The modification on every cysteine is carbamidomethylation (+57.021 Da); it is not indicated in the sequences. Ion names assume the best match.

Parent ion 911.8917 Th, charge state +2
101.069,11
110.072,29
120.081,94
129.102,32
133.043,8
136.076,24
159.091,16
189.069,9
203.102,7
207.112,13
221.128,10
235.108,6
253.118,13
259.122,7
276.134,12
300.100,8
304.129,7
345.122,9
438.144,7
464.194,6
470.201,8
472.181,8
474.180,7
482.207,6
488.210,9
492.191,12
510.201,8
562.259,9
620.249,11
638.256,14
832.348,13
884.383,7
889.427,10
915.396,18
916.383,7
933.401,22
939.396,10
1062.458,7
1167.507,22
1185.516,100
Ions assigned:
| m/z | ion |
|---|---|
| 253.118 | y2+ +FS |
| 884.383 | y10+ |
| 1185.516 | y13+ +PGF |
| 189.069 | b2+ +GM |
| 510.201 | b5+ +SSF |
| 638.256 | b6+ +Q |
| 939.396 | b9+ +PGF |
| 235.108 | y2-H2O+ |
| 1167.507 | y13-H2O+ |
| 345.122 | b4-H2O+ |
| 492.191 | b5-H2O+ |
| 620.249 | b6-H2O+ |
| 482.207 | a5+ |
| 276.134 | internal FQ |
| 120.081 | F immonium |
Proposed peptide: GMSSFQPGFGSAGGSNTFS (prob. 90%)
Modified residues: none
Elemental formula: C78H111N21O28S
Theoretical neutral mass: 1821.7628 Da
Precursor mass error: +3.3 ppm
Bonds covered: 5 of 18
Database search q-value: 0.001
Protein: Keratin, type II cytoskeletal 8 (Krt8, P11679)
Position in protein: 444-462
Species: Mus musculus
Order not shown by the fragments: G1-M2, S3-F5, P7-F9, G10-T17, F18-S19

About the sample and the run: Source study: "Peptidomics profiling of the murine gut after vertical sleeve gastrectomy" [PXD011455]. Source species: Mus musculus. Sample details: extract: 80% acetonitrile supernatant, HLB solid phase extraction, reduced and alkylated peptides. Digestion enzyme: none used. Tandem mass spectra were obtained on Q Exactive.